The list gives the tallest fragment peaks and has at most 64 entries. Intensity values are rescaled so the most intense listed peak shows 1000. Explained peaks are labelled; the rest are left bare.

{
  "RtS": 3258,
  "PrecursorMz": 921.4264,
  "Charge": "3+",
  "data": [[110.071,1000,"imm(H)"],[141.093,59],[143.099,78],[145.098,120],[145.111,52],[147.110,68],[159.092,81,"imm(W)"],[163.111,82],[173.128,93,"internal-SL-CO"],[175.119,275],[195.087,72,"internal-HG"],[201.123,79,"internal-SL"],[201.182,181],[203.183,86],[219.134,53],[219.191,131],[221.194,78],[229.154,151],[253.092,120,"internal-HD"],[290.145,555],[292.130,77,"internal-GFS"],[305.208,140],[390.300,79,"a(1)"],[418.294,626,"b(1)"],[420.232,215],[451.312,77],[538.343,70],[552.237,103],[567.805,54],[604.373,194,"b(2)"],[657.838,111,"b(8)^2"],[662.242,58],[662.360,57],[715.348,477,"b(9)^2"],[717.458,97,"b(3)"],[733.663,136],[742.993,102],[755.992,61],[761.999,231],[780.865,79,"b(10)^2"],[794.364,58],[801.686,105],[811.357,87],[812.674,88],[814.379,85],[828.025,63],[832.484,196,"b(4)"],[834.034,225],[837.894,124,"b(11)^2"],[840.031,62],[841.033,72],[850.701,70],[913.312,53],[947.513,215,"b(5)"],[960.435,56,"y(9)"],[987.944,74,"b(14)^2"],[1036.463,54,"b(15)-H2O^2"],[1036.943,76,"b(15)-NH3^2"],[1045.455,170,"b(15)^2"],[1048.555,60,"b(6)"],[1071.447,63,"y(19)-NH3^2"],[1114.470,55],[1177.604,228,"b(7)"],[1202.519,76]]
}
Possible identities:
* [+304.2054]-LWLDDTEHDMNQGDDHGFSLL (prob. 98%)
Modifications: an iTRAQ 8-plex tag on the N-terminus
Monoisotopic mass: 2761.2597 Da
Precursor mass error: -0.8 ppm
Share of listed intensity explained: 51%
Bonds covered: 14 of 20
Organism: Penaeus vannamei
Precursor neutral mass: 2761.257 Da
Cleavage: one end was not made by the enzyme

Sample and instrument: The specimen is from Penaeus vannamei. Sample details: material: hepatopancreas; treatment: white spot syndrome virus infection; time: 12 h post infection. Cleaved with trypsin. These spectra were measured on Q Exactive HF.